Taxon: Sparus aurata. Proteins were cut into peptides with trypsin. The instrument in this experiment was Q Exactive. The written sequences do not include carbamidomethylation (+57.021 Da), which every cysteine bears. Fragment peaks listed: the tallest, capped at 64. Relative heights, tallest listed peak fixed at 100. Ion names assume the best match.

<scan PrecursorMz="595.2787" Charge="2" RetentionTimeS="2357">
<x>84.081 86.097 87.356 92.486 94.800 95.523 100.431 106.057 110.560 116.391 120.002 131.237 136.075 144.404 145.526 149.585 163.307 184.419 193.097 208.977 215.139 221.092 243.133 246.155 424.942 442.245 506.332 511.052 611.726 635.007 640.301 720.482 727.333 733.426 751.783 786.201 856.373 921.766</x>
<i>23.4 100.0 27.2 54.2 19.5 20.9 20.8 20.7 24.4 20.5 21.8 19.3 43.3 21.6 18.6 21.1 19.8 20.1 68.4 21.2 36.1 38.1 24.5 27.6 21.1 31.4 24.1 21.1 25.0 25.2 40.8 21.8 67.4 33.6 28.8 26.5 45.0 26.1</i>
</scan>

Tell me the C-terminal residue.
Arginine [R].

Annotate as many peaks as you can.
86.10 [imm L/I] | 136.08 [imm Y] | 193.10 [a2] | 221.09 [b2] | 246.16 [y2] | 640.30 [y6] | 727.33 [y7] | 856.37 [y8]

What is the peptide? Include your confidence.
GYLESGSSYAR (0.99)

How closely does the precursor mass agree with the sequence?
Referenced to the computed m/z of 595.2778, the error is +1.5 ppm.

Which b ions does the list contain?
b2.

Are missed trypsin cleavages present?
No missed sites.